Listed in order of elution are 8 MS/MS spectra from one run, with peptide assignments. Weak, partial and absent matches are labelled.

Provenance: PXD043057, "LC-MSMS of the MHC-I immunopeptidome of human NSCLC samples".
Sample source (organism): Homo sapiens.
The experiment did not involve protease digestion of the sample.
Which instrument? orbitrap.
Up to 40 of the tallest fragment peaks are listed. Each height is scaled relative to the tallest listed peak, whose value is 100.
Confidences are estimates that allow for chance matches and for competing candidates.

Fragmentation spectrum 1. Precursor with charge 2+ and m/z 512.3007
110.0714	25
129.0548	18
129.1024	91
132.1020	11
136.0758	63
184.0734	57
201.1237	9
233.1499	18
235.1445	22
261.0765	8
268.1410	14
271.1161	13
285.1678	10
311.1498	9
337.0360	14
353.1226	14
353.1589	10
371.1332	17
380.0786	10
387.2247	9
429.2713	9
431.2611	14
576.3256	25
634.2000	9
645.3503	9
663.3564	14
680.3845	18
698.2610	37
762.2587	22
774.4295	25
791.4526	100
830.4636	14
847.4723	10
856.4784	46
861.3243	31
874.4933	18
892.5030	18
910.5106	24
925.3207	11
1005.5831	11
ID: QRYKSKTL - probable
Formula: C45H78N14O13 | Monoisotopic mass: 1022.5873 Da | Intensity explained: 37% | Bonds covered: 5 of 7 | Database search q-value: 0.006 | From protein: Multiple C2 and transmembrane domain-containing protein 2 (MCTP2, Q6DN12) | Residues: 385-392 | Measured neutral mass: 1022.587 Da | Order not fixed by the main ion series: Q1-R2, Y3-K4
Identified fragments:
y1+	132.1020
Imm-Y	136.0758
y2+	233.1499
b2-NH3+	268.1410
b2+	285.1678
b6-H2O++	387.2247
b4+	576.3256
b5-H2O+	645.3503
b5+	663.3564
b6-NH3+	774.4295
b6+	791.4526
b7-H2O+	874.4933
b7+	892.5030

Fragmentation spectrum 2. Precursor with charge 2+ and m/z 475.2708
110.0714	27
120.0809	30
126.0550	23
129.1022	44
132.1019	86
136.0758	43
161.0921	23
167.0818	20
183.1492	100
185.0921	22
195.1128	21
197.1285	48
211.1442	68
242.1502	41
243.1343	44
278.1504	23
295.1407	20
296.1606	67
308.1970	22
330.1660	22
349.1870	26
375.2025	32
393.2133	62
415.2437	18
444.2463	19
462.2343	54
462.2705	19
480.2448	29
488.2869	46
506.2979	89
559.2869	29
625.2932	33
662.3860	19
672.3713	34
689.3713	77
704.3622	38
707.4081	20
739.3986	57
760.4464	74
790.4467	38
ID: LPPPTPSQI - likely
Measured neutral mass: 948.527 Da
Identified fragments:
y1+	132.1019
a2+	183.1492
b2+	211.1442
y2-H2O+	242.1502
y2-NH3+	243.1343
internal PPT-H2O	278.1504
internal PPT	296.1606
b3+	308.1970
y3-NH3+	330.1660
internal PPPT	393.2133
y4+	444.2463
internal PPTPS	480.2448
b5-H2O+	488.2869
b5+	506.2979
b7-H2O+	672.3713
y7+	739.3986

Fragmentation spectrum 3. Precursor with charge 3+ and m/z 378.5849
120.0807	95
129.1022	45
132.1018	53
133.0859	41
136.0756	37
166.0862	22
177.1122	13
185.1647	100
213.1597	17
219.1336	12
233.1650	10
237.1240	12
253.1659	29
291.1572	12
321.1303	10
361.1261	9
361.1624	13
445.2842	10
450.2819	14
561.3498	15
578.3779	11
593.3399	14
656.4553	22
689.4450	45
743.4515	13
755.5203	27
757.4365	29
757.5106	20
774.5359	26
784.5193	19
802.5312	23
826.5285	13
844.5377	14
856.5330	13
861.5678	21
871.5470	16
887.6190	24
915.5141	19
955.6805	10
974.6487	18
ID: IRYKKLLSL - confident
Formula: C54H96N14O12 | Monoisotopic mass: 1132.7332 Da | Intensity explained: 27% | Bonds covered: 5 of 8 | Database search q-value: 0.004 | From protein: Mitogen-activated protein kinase kinase kinase 1 (MAP3K1, Q13233) | Residues: 789-797 | Measured neutral mass: 1132.733 Da | Order not fixed by the main ion series: I1-K4
Identified fragments:
y1+	132.1018
Imm-Y	136.0756
y2+	219.1336
b2-NH3+	253.1659
b4+	561.3498
b5+	689.4450
a6+	774.5359
b6-H2O+	784.5193
b6+	802.5312

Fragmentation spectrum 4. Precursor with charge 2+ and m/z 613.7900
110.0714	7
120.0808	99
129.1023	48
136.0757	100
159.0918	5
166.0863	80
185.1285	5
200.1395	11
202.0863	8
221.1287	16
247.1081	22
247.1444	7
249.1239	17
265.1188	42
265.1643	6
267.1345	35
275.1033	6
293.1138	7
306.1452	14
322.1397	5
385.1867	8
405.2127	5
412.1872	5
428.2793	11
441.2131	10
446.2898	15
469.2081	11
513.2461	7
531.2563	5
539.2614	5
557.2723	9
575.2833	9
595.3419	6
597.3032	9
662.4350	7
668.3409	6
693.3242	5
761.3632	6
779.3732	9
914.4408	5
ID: EYAKTFGYTF - likely
Measured neutral mass: 1225.565 Da
Identified fragments:
Imm-F	120.0808
Imm-Y	136.0757
y1+	166.0863
internal AK	200.1395
y2-H2O+	249.1239
a2+	265.1188
y2+	267.1345
b2-H2O+	275.1033
b2+	293.1138
internal TFG	306.1452
internal GYT	322.1397
y3-H2O+	412.1872
y4-H2O+	469.2081
b9++	531.2563
b5-H2O+	575.2833
b7-H2O+	779.3732

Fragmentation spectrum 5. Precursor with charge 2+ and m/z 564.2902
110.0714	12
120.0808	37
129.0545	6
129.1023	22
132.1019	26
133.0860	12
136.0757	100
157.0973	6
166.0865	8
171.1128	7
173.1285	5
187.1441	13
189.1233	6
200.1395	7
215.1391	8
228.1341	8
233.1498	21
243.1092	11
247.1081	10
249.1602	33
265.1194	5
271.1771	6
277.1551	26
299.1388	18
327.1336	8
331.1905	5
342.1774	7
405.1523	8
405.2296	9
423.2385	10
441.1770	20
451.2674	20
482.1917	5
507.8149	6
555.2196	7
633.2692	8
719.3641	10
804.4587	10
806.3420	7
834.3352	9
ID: YYNINQVTL - likely
Measured neutral mass: 1126.566 Da
Identified fragments:
y1+	132.1019
Imm-Y	136.0757
y2-H2O+	215.1391
y2+	233.1498
a2+	299.1388
b2+	327.1336
internal NIN	342.1774
b3+	441.1770

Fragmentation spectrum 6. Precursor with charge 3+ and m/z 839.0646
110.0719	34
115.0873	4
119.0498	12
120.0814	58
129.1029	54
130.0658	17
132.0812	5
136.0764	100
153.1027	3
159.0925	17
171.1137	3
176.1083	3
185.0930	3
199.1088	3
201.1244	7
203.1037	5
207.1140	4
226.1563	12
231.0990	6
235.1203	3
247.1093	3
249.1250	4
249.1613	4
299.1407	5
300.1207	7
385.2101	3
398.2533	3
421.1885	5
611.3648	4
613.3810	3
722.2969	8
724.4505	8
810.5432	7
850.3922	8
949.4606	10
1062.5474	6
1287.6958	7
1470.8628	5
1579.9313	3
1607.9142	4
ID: no confident match
Measured neutral mass: 2514.172 Da

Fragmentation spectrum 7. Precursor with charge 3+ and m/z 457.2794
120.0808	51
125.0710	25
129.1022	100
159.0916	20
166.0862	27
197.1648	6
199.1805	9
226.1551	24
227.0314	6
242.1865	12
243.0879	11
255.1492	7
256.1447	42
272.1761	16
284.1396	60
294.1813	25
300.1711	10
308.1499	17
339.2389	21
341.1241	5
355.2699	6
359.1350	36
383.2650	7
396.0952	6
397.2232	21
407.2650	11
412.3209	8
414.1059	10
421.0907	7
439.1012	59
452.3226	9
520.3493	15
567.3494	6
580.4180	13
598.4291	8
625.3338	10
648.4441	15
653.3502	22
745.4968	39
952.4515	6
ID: PWLLDPKILKF - confident
Formula: C70H108N14O14 | Monoisotopic mass: 1368.8169 Da | Intensity explained: 55% | Bonds covered: 8 of 10 | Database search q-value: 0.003 | From protein: Tumor necrosis factor receptor superfamily member 10D (TNFRSF10D, Q9UBN6) | Residues: 30-40 | Measured neutral mass: 1368.816 Da | Order not fixed by the main ion series: P1-W2, L4-D5
Identified fragments:
Imm-F	120.0808
Imm-W	159.0916
y1+	166.0862
internal PK	226.1551
internal KI	242.1865
a2+	256.1447
internal WL-CO	272.1761
b2+	284.1396
y2+	294.1813
internal WL	300.1711
internal PKI	339.2389
internal KIL	355.2699
b3+	397.2232
y3+	407.2650
internal PKIL	452.3226
y4+	520.3493
internal PKILK	580.4180
b5+	625.3338
y5+	648.4441
y6+	745.4968

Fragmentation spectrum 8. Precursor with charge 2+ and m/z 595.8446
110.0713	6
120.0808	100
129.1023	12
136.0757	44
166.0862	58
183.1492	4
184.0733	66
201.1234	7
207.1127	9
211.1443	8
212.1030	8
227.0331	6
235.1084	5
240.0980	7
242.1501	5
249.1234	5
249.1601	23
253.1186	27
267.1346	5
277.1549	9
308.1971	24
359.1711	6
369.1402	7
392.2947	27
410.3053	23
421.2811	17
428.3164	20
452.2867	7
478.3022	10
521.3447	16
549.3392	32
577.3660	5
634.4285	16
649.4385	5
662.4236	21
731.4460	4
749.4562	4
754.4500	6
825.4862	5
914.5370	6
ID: no peptide assigned
Measured neutral mass: 1189.675 Da